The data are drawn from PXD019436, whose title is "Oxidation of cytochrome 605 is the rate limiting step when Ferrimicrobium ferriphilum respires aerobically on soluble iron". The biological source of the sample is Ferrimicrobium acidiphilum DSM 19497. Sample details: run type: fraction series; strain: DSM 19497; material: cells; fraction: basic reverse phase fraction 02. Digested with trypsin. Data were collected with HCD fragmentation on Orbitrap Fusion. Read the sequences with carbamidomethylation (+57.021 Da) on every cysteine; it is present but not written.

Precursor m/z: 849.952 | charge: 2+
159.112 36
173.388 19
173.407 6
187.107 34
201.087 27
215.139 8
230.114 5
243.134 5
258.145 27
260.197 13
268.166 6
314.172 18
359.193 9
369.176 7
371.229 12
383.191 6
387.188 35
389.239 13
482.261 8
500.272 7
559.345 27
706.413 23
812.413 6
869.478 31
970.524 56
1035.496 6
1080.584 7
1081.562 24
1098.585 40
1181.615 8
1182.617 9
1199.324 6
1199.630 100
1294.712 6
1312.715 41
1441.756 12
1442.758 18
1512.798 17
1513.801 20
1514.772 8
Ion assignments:
260.197 → y2 +LK
389.239 → y3 +E
559.345 → y5 +GL
706.413 → y6 +F
869.478 → y7 +Y
970.524 → y8 +T
1098.585 → y9 +Q
1199.630 → y10 +T
1312.715 → y11 +L
1441.756 → y12 +E
1512.798 → y13 +A
187.107 → b2 +SV
258.145 → b3 +A
387.188 → b4 +E
500.272 → b5 +L
371.229 → y3-H2O
1081.562 → y9-NH3
1181.615 → y10-H2O
1294.712 → y11-H2O
369.176 → b4-H2O
482.261 → b5-H2O
812.413 → b8-H2O
159.112 → a2
359.193 → a4
201.087 → internal-AE
215.139 → internal-LT
230.114 → internal-TQ
243.134 → internal-EL
314.172 → internal-AEL
1182.617 → y10-H2O isotope
1442.758 → y12 isotope
1513.801 → y13 isotope
Possible peptides: {"SVAELTQTYFGLELK": "very strong"}
Formula: C78H123N17O25
Neutral mass: 1697.889 Da
Order not fixed by the main ion series: S1-V2, G11-L12, L14-K15